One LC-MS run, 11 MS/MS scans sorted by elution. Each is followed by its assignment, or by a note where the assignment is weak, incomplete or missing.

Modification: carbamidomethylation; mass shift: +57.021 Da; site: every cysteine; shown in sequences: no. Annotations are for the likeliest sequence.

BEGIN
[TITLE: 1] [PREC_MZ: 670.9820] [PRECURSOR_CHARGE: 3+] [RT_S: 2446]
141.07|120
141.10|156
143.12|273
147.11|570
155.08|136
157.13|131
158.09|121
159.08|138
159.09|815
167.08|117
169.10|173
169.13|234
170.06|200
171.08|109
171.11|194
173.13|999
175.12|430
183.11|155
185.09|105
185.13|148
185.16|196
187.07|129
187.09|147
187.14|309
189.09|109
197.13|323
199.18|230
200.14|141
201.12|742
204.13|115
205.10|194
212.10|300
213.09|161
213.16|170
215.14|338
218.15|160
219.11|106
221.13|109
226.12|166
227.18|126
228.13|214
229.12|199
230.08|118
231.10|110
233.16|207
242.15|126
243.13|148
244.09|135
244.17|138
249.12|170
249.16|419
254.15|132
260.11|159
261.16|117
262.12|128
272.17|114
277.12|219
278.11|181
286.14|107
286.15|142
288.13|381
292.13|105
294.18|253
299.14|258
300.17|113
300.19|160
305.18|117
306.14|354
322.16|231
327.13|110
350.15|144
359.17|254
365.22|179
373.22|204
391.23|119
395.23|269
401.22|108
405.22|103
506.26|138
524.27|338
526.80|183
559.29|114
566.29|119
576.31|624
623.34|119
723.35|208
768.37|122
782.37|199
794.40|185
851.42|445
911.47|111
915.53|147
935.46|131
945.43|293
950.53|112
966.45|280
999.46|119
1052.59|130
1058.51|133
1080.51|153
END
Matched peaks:
- y1, 147.11
- y2, 294.18
- y3, 395.23
- y4, 524.27
- y5, 623.34
- y7, 794.40
- y8, 851.42
- y9, 966.45
- y10, 1080.51
- b2, 205.10
- b3, 306.14
- b6, 768.37
- y4-H2O, 506.26
- b2-H2O, 187.09
- b3-H2O, 288.13
- b4-H2O, 401.22
- int. N[+0.9840]GG, 230.08
- W immonium, 159.09
First choice: FGTIWYYNN[+0.9840]GGNVETFK - very likely

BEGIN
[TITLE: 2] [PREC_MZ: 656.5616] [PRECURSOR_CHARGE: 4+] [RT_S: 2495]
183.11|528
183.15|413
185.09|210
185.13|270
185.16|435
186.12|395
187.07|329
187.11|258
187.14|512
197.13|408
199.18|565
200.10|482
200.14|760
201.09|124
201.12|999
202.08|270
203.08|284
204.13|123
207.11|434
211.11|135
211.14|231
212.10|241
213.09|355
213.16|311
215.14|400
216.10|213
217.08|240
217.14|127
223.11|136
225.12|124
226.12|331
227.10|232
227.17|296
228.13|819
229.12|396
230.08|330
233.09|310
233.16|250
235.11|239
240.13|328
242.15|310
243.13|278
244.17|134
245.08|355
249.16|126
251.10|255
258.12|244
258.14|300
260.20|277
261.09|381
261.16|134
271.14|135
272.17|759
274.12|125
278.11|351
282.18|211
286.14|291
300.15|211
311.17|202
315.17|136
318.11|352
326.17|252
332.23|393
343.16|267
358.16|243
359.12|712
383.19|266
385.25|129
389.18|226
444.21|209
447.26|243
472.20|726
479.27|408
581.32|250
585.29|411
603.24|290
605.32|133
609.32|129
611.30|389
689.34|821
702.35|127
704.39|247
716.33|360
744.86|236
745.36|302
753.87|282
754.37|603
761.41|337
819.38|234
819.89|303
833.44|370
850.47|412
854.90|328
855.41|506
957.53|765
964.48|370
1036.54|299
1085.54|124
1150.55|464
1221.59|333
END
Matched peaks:
- y3, 332.23
- y4, 447.26
- y6, 704.39
- y7, 833.44
- y8, 964.48
- y9, 1150.55
- y10, 1221.59
- y10++, 611.30
- y12++, 689.34
- y13++, 753.87
- y14++, 819.38
- y15++, 854.90
- b2, 228.13
- b3, 343.16
- b4, 472.20
- b5, 585.29
- b6, 716.33
- y13-H2O++, 744.86
- b2-NH3, 211.11
- a2, 200.14
- a3, 315.17
- a4, 444.21
- int. AQA, 271.14
- int. EGV, 286.14
- int. MEG, 318.11
- int. DEI, 358.16
- int. NDE, 359.12
- int. MEK, 389.18
- y13-H2O++ M+1, 745.36
- y14++ M+1, 819.89
- y15++ M+1, 855.41
First choice: INDEIMAQAMEGVAWMEKEN[+0.9840]GKK - near certain

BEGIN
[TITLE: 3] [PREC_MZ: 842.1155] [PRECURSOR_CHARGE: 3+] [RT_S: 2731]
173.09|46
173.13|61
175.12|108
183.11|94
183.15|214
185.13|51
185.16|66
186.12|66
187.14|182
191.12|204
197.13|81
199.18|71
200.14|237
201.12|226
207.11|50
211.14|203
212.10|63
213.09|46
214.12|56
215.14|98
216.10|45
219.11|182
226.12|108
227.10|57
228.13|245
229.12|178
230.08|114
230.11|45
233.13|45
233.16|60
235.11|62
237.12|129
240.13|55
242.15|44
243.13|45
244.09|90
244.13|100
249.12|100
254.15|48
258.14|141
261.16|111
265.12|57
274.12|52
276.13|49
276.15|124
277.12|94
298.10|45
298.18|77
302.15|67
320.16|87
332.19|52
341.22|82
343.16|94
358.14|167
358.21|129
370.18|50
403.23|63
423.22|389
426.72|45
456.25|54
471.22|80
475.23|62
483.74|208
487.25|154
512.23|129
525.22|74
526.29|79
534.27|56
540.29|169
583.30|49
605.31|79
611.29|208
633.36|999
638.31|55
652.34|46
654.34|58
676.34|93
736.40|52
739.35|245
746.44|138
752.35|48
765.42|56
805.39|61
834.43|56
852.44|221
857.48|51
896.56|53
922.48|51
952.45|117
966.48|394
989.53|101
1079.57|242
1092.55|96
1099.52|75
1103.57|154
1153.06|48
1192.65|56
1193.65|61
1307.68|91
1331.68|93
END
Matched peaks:
- y2, 276.15
- y3, 423.22
- y5, 633.36
- y6, 746.44
- y8, 989.53
- y9, 1103.57
- y11, 1331.68
- b2, 215.14
- b4, 512.23
- b5, 611.29
- b6, 739.35
- b6++, 370.18
- b7, 852.44
- b7++, 426.72
- b8, 966.48
- b8++, 483.74
- b9, 1079.57
- b9++, 540.29
- b10, 1192.65
- b11, 1307.68
- b11++, 654.34
- y2-H2O, 258.14
- y7-NH3, 857.48
- b2-H2O, 197.13
- b7-H2O, 834.43
- b8-NH3++, 475.23
- a2, 187.14
- a5, 583.30
- int. IP-CO, 183.15
- int. VQ-CO, 200.14
- int. ID-CO, 201.12
- int. IP, 211.14
- int. DQ-CO, 216.10
- int. VQ, 228.13
- int. ID, 229.12
- int. ND, 230.08
- int. QI, 242.15
- int. DQ, 244.09
- int. FE-CO, 249.12
- int. LC, 274.12
- int. FE, 277.12
- int. CH, 298.10
- int. VQI, 341.22
- int. DIN, 343.16
- int. NDQ, 358.14
- int. PIF, 358.21
- int. NIID, 456.25
- int. INDQ, 471.22
- int. PIFE, 487.25
- int. CHVQ, 525.22
- b10 M+1, 1193.65
First choice: TLCHVQINIIDINDQIPIFEK at M+1 - near certain

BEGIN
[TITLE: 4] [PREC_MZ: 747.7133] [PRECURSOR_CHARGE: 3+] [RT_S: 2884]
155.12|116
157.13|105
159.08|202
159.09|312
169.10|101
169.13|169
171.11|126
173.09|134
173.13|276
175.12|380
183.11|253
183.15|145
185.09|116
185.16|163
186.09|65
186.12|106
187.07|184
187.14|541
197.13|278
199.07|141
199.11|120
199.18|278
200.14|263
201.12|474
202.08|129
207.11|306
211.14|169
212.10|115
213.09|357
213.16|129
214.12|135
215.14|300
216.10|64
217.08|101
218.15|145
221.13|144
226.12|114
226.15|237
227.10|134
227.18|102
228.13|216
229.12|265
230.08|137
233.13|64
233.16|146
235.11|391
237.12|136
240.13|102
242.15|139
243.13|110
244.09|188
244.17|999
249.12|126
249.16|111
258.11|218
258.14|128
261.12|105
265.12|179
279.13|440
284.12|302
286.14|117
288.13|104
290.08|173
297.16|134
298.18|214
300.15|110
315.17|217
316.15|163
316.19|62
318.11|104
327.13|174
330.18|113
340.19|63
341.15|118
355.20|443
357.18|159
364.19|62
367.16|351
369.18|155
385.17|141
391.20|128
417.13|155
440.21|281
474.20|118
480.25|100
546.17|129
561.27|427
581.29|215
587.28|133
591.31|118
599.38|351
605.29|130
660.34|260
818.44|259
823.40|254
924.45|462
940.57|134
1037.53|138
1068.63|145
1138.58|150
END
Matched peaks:
- y2, 244.17
- y5, 561.27
- y6, 660.34
- y7, 823.40
- y8, 924.45
- y9, 1037.53
- y10, 1138.58
- b2, 235.11
- b6, 605.29
- y2-H2O, 226.15
- y3-H2O, 355.20
- b3-H2O, 330.18
- b6-H2O, 587.28
- a2, 207.11
- int. AAP, 240.13
- int. DAA, 258.11
- int. APD, 284.12
- int. TLT-H2O, 298.18
- int. IDA, 300.15
- int. SID, 316.15
- int. TLT, 316.19
- int. GME, 318.11
- int. TYV, 364.19
- int. PDAT, 385.17
First choice: FSIDAAPDATLTITYVGMEPK at M+1 - very likely

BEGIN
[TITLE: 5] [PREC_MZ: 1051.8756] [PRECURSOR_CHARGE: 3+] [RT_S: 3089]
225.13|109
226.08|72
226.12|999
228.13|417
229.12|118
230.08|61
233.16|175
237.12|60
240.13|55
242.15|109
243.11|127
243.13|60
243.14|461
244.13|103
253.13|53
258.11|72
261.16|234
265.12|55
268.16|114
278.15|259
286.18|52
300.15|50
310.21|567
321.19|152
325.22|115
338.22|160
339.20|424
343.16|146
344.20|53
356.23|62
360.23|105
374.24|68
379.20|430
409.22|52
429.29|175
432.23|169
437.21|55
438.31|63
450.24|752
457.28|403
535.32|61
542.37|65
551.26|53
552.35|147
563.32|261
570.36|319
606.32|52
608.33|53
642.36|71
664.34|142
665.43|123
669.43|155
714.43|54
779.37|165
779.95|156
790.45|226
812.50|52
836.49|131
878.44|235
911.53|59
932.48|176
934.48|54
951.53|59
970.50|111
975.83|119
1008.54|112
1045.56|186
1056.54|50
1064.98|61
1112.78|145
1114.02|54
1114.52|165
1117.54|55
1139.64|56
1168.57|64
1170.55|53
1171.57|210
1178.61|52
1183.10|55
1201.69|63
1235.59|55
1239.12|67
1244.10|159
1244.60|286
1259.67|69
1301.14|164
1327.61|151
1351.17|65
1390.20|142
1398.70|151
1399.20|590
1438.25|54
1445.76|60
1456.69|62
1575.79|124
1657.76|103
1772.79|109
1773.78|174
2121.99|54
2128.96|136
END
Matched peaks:
- y2, 278.15
- y3, 379.20
- y4, 450.24
- y5, 563.32
- y7, 790.45
- y11, 1327.61
- y14, 1657.76
- y15, 1772.79
- y18, 2128.96
- y18++, 1064.98
- y19++, 1114.52
- y21++, 1244.60
- y22++, 1301.14
- y24++, 1399.20
- y25+++, 975.83
- b2, 228.13
- b3, 356.23
- b5, 552.35
- b6, 665.43
- b7, 812.50
- b21++, 1239.12
- b25++, 1438.25
- y4-H2O, 432.23
- y21-H2O++, 1235.59
- y24-H2O++, 1390.20
- b3-H2O, 338.22
- b3-NH3, 339.20
- b5-NH3, 535.32
- b5-NH3++, 268.16
- int. IAT, 286.18
- int. PVI, 310.21
- int. KPV, 325.22
- int. VN[+0.9840]Q, 343.16
- int. VIF, 360.23
- int. IFL, 374.24
- int. KPVI, 438.31
- int. PVIF, 457.28
- int. PVIFL, 570.36
- int. PVIFLV, 669.43
- y15 M+1, 1773.78
First choice: LNKPVIFLVN[+0.9840]QLDSDKCDFDNLIATMK at M+1 - likely or LNKPVIFLVNQ[+0.9840]LDSDKCDFDNLIATMK at M+1 - long shot

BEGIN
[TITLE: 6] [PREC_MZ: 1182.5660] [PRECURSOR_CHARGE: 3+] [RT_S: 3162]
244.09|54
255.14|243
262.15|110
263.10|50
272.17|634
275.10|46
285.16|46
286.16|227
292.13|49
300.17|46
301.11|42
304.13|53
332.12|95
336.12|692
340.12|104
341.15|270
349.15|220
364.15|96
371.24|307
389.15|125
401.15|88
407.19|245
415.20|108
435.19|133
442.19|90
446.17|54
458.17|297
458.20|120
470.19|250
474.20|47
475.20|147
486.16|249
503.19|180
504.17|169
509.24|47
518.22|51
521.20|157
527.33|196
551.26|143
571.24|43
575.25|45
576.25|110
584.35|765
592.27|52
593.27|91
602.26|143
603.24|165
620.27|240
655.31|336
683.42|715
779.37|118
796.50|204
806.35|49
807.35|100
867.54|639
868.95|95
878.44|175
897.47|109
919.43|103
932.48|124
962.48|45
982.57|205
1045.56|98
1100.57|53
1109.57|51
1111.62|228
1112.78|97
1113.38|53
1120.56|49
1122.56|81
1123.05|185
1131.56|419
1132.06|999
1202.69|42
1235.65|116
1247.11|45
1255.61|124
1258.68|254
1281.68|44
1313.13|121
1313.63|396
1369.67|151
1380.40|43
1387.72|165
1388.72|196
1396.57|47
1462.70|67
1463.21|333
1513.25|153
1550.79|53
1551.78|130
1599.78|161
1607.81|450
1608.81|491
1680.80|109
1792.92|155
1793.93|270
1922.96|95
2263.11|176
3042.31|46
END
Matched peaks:
- y2, 272.17
- y3, 371.24
- y5, 527.33
- y6, 584.35
- y7, 683.42
- y8, 796.50
- y9, 867.54
- y10, 982.57
- y11, 1111.62
- y12, 1258.68
- y13, 1387.72
- y14, 1550.79
- y15, 1607.81
- y17, 1792.92
- y21++, 1131.56
- y23++, 1255.61
- y24++, 1313.13
- y25++, 1369.67
- y26++, 1462.70
- b3, 349.15
- b5, 521.20
- b6, 620.27
- b7, 806.35
- b8, 919.43
- y2-NH3, 255.14
- y21-H2O++, 1122.56
- y21-NH3++, 1123.05
- y23-NH3++, 1247.11
- b3-NH3, 332.12
- b4-NH3, 389.15
- b5-H2O, 503.19
- b5-NH3, 504.17
- b6-H2O, 602.26
- b6-NH3, 603.24
- a6, 592.27
- int. NE, 244.09
- int. DF, 263.10
- int. VW, 286.16
- int. QY, 292.13
- int. WI, 300.17
- int. YGD, 336.12
- int. PNE, 341.15
- int. DFT, 364.15
- int. WID, 415.20
- int. YGDV, 435.19
- int. TPNE, 442.19
- int. GDVW, 458.20
- int. PNEE, 470.19
- int. PNEEGK, 655.31
- a6 M+1, 593.27
- b7 M+1, 807.35
- y21++ M+1, 1132.06
- y24++ M+1, 1313.63
- y13 M+1, 1388.72
- y26++ M+1, 1463.21
- y15 M+1, 1608.81
- y17 M+1, 1793.93
First choice: GQYGDVWIDFTPNEEGKGYEFEDAIVGGVVPR at M+2 - near certain

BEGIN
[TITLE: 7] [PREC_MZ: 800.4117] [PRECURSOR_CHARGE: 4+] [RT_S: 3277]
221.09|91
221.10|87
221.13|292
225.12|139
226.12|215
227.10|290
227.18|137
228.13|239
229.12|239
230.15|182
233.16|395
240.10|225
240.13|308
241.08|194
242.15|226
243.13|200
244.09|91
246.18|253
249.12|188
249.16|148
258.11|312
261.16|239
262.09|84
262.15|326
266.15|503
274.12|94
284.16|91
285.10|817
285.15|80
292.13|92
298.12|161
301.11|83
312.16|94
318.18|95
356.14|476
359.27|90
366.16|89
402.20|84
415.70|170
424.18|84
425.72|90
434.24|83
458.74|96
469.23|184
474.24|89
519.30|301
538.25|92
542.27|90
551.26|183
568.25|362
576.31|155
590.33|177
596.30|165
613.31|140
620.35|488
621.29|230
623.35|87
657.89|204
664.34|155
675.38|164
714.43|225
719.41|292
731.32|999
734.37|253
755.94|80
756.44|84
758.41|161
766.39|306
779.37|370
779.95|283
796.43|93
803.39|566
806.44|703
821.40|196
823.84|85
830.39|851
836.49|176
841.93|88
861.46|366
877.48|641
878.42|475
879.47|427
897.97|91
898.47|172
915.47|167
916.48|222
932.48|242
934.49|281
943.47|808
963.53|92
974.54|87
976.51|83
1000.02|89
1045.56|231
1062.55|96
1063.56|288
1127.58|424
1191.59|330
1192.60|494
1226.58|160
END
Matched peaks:
- y2, 246.18
- y3, 359.27
- y4, 519.30
- y5, 620.35
- y6, 719.41
- y7, 806.44
- y8, 877.48
- y9, 1063.56
- y10, 1192.60
- y20++, 1127.58
- b2, 285.10
- b5, 568.25
- b6, 731.32
- b6++, 366.16
- b7, 830.39
- b7++, 415.70
- b8, 943.47
- y9-H2O, 1045.56
- b2-CH4SO, 221.10
- b7-CH4SO, 766.39
- b8-CH4SO, 879.47
- int. PPA, 266.15
- int. PSV, 284.16
- int. PEE, 356.14
- int. PEEL, 469.23
- int. VTCL, 474.24
- int. PPAPEE, 621.29
First choice: HM[+15.9949]PSVYVLPPAPEELSLQEWASVTCLVK at M+2 - near certain

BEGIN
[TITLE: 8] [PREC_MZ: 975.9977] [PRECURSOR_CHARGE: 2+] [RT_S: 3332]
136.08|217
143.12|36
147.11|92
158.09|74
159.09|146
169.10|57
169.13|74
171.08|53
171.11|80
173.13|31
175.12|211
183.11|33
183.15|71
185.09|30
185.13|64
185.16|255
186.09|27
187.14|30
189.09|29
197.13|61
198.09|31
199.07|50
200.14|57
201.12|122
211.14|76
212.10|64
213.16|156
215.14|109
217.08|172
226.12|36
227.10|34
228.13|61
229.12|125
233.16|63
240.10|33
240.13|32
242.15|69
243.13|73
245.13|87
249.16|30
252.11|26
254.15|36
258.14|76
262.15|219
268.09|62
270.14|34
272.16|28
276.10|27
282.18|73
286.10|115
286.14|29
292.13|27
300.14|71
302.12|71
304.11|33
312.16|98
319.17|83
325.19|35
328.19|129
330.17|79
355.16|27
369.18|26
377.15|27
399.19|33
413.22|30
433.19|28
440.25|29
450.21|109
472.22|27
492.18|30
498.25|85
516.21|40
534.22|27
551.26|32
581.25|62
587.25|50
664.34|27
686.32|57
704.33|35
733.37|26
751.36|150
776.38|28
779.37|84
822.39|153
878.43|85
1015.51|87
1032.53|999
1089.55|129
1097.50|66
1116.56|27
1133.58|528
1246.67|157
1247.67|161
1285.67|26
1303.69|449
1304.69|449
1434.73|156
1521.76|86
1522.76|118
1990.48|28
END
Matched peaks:
- y1, 175.12
- y2, 262.15
- y3, 319.17
- y4, 450.21
- y5, 581.25
- y7, 751.36
- y8, 822.39
- y10, 1032.53
- y11, 1133.58
- y12, 1246.67
- y13, 1303.69
- y14, 1434.73
- y15, 1521.76
- b2, 213.16
- b3, 328.19
- b7, 704.33
- b10, 1015.51
- y1-NH3, 158.09
- y4-NH3, 433.19
- y13-H2O, 1285.67
- b5-H2O, 498.25
- b7-H2O, 686.32
- a2, 185.16
- int. GL-CO, 143.12
- int. TS-H2O, 171.08
- int. GL, 171.11
- int. PL-CO, 183.15
- int. LA, 185.13
- int. LT-CO, 187.14
- int. TS, 189.09
- int. LT-H2O, 197.13
- int. DT-H2O, 199.07
- int. LD-CO, 201.12
- int. PL, 211.14
- int. LT, 215.14
- int. DT, 217.08
- int. LD, 229.12
- int. LAG, 242.15
- int. GLT-H2O, 254.15
- int. GLT, 272.16
- int. SMG, 276.10
- int. PLA, 282.18
- int. DTS-H2O, 286.10
- int. DTS, 304.11
- int. LDT-H2O, 312.16
- int. LDT, 330.17
- int. TSMG, 377.15
- y12 M+1, 1247.67
- y13 M+1, 1304.69
- y15 M+1, 1522.76
First choice: VLDTSMGLTPLAGLMMGSR at M+1 - near certain

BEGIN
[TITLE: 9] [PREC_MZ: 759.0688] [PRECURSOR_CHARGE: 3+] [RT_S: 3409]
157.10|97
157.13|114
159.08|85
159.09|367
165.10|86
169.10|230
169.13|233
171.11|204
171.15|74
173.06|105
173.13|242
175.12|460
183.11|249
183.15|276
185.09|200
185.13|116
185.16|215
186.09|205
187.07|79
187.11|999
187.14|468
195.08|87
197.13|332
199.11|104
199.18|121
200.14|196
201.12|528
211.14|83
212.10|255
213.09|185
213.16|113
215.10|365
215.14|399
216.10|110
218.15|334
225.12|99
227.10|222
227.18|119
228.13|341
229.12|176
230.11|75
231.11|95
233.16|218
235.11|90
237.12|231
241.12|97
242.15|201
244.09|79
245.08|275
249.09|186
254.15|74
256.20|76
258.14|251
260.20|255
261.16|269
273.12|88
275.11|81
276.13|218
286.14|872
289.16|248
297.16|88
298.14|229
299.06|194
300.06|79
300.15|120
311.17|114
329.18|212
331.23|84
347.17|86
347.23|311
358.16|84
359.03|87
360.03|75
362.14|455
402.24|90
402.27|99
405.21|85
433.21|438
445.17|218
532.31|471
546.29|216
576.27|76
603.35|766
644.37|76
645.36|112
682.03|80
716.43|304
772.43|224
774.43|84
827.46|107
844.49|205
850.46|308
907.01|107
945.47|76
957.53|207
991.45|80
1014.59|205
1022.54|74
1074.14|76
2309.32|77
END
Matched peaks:
- y2, 260.20
- y3, 347.23
- y5, 532.31
- y6, 603.35
- y7, 716.43
- y8, 844.49
- b2, 173.06
- b3, 286.14
- b4, 433.21
- b5, 546.29
- b6, 645.36
- y8-NH3, 827.46
- a3, 258.14
- a4, 405.21
- int. LAG, 242.15
- int. GQS, 273.12
- int. VQT-H2O, 311.17
- int. VQT, 329.18
First choice: DGLFLVQTYSGTFQLAGQSLK at M+2 - near certain

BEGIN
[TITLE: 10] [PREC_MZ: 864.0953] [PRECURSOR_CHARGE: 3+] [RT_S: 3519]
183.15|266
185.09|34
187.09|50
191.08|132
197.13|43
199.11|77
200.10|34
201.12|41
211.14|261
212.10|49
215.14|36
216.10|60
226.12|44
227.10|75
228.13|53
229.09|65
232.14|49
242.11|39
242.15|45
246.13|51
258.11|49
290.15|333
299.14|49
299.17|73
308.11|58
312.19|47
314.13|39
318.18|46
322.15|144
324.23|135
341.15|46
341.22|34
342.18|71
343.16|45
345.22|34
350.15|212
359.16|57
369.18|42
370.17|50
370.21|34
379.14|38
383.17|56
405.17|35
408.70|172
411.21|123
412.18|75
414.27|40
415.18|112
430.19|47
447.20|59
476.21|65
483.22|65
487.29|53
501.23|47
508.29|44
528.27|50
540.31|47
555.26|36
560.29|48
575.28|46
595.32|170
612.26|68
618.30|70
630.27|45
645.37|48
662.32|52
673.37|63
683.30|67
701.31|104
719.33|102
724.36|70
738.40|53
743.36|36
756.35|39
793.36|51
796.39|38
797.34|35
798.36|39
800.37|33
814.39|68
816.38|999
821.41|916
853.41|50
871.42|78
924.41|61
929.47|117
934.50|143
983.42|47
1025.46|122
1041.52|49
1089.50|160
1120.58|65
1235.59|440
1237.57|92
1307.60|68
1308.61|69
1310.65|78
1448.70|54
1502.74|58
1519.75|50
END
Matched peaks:
- y2, 290.15
- y3, 405.17
- y4, 476.21
- y5, 575.28
- y7, 719.33
- y8, 816.38
- y8++, 408.70
- y9, 929.47
- y10, 1089.50
- y12, 1307.60
- b4, 359.16
- b5, 430.19
- b6, 501.23
- b7, 630.27
- b8, 701.31
- b9, 814.39
- b10, 871.42
- b12, 1041.52
- y25-H2O++, 1235.59
- b3-H2O, 226.12
- b4-H2O, 341.15
- b5-H2O, 412.18
- b6-H2O, 483.22
- b7-H2O, 612.26
- b8-H2O, 683.30
- b9-H2O, 796.39
- b10-H2O, 853.41
- int. GIG, 228.13
- int. PGS, 242.11
- int. AIG, 242.15
- int. AAD, 258.11
- int. GLQ, 299.17
- int. IGIG, 341.22
- int. AAEA, 343.16
- int. GLQA, 370.21
- int. AFC, 379.14
- y12 M+1, 1308.61
First choice: TAADAAEAIGIGLQAFCIPGSVADDR at M+1 - near certain

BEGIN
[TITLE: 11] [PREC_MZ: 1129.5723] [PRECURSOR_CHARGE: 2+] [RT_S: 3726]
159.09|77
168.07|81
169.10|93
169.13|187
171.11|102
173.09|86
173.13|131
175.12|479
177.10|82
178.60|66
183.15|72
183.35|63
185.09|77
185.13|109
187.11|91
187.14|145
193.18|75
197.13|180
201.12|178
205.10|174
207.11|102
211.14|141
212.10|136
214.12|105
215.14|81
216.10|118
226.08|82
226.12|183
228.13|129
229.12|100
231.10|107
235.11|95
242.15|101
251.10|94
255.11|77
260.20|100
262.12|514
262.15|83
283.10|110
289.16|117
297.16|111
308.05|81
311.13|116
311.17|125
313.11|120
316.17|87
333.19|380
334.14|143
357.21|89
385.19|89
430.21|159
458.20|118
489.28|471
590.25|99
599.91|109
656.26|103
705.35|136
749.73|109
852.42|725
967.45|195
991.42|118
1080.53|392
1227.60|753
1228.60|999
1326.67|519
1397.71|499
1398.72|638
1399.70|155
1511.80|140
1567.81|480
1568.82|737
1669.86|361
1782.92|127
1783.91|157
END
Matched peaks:
- y1, 175.12
- y2, 289.16
- y4, 489.28
- y6, 705.35
- y7, 852.42
- y8, 967.45
- y9, 1080.53
- y10, 1227.60
- y11, 1326.67
- y12, 1397.71
- y14, 1567.81
- y16, 1782.92
- b2, 205.10
- b3, 262.12
- b5-NH3, 458.20
- a2, 177.10
- int. GLA, 242.15
- y10 M+1, 1228.60
- y12 M+1, 1398.72
- y14 M+1, 1568.82
- y16 M+1, 1783.91
First choice: GFGVNNTGLAVFLDFSESINR at M+1 - likely or GFGVNN[+0.9840]TGLAVFLDFSESINR - long shot or GFGVN[+0.9840]NTGLAVFLDFSESINR - long shot

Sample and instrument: Digestion protease: trypsin. Acquired on Q Exactive with HCD.